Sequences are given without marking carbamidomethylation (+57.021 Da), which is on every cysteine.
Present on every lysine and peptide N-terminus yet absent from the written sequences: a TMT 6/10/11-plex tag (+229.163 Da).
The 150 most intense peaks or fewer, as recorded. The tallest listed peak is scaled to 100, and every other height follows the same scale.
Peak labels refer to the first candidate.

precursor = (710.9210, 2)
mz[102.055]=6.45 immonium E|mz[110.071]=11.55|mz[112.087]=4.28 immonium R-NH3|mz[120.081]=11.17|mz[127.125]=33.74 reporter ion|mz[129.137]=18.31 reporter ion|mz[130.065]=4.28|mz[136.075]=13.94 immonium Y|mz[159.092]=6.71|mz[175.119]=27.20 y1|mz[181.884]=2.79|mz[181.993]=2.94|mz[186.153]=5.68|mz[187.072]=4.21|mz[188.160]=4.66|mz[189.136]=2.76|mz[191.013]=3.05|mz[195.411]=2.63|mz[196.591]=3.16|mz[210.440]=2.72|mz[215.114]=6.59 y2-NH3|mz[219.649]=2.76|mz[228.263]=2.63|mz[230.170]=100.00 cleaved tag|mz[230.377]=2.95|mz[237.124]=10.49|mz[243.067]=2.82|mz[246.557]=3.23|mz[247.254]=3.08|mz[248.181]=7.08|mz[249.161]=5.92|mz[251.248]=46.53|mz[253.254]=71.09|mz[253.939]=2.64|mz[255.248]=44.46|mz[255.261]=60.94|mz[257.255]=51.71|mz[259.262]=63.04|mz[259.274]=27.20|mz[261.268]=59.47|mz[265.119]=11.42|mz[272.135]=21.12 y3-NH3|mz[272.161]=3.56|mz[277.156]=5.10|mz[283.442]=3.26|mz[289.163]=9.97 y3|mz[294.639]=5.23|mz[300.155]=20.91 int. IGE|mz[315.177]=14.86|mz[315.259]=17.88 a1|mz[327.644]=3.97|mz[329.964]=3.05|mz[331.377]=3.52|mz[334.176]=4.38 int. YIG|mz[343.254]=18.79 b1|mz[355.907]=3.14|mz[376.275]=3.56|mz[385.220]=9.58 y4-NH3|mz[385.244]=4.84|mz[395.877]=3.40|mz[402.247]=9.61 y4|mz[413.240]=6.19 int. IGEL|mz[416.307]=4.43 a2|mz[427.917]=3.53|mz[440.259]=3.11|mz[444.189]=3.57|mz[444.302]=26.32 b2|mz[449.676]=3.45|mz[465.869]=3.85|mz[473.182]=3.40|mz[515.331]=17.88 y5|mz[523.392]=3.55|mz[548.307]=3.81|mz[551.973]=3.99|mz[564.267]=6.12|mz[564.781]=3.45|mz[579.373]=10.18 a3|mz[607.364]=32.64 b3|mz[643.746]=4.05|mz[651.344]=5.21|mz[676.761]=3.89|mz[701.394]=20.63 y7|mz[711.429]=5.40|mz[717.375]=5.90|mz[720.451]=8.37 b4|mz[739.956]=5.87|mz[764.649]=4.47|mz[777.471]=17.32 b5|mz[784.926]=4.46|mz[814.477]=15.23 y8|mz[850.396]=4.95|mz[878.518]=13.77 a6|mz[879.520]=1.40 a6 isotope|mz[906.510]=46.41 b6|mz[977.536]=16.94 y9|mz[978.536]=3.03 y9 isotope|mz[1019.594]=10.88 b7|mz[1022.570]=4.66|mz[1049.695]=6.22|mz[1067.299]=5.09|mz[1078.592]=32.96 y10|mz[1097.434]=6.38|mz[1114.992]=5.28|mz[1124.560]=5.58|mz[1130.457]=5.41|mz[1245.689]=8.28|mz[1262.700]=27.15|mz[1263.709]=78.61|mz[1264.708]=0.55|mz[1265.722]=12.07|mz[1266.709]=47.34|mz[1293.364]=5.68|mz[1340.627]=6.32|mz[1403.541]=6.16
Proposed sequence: LTYIGELLGGR
Assignment confidence: very high
PTMs: only the fixed ones | Formula: C62[13C]4H110N15[15N]O18 | Theoretical neutral mass: 1419.8289 Da | Error: -1.0 ppm | Matched intensity: 40% | Species: Mytilus galloprovincialis | Stretches of unproven order: none

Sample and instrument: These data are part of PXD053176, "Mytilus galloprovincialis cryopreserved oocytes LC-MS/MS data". The sample originates from Mytilus galloprovincialis. Sample details: material: oocytes; multiplexed conditions: seawater control, DMSO 1.5 M, ethylene glycol 1.5 M, each cryoprotectant with flash freezing or monitored slow freezing; fraction: 7. The digestion used trypsin. Acquired on LTQ Orbitrap Elite.